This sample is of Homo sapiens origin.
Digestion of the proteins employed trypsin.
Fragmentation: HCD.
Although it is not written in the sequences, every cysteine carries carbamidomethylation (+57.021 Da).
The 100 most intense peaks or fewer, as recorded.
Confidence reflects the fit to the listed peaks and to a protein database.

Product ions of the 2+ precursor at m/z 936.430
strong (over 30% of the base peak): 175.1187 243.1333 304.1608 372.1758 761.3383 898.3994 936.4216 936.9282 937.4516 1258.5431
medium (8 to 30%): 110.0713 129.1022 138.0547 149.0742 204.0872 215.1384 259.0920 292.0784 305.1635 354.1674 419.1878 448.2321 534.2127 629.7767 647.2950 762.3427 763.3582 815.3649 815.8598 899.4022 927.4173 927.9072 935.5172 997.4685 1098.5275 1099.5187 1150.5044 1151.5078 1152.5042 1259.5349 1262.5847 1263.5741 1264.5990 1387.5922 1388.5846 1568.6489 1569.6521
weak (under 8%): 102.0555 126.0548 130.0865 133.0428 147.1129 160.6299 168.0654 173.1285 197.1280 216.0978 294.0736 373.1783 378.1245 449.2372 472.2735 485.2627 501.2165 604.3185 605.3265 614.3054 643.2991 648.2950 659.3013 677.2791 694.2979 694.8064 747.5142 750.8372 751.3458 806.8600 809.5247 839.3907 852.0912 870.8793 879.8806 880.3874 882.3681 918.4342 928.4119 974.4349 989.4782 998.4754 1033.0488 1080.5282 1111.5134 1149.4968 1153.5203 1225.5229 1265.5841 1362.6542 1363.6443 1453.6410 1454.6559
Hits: {"IEELECTVHNLDDER": "99%"}
Modified residues: only the fixed ones | Theoretical neutral mass: 1870.8367 Da | Taxon: Homo sapiens | Residues whose order the peaks leave open: none
Marked peaks: Imm-E = 102.0555 | Imm-H = 110.0713 | Imm-C(cam) = 133.0428 | y1 = 175.1187 | a2 = 215.1384 | b2 = 243.1333 | EE internal = 259.0920 | y2 = 304.1608 | y2 iso1 = 305.1635 | b3-H2O = 354.1674 | b3 = 372.1758 | b3 iso1 = 373.1783 | y3 = 419.1878 | b4 = 485.2627 | EELE internal = 501.2165 | y4 = 534.2127 | b5 = 614.3054 | y10(2+) = 629.7767 | y5 = 647.2950 | y5 iso1 = 648.2950 | y11(2+) = 694.2979 | y12(2+) = 750.8372 | y12(2+) iso1 = 751.3458 | y6 = 761.3383 | y6 iso1 = 762.3427 | y13-NH3(2+) = 806.8600 | y13(2+) = 815.3649 | y13(2+) iso1 = 815.8598 | y14-H2O(2+) = 870.8793 | y14(2+) = 879.8806 | y14(2+) iso1 = 880.3874 | y7 = 898.3994 | y7 iso1 = 899.4022 | precursor-H2O(2+) = 927.4173 | precursor-NH3(2+) = 927.9072 | precursor-NH3(2+) iso1 = 928.4119 | precursor(2+) = 936.4216 | precursor(2+) iso1 = 936.9282 | b8 = 974.4349 | y8 = 997.4685 | y8 iso1 = 998.4754 | y9 = 1098.5275 | b9 = 1111.5134 | y10 = 1258.5431 | y11 = 1387.5922 | y11 iso1 = 1388.5846 | b12 = 1453.6410 | b12 iso1 = 1454.6559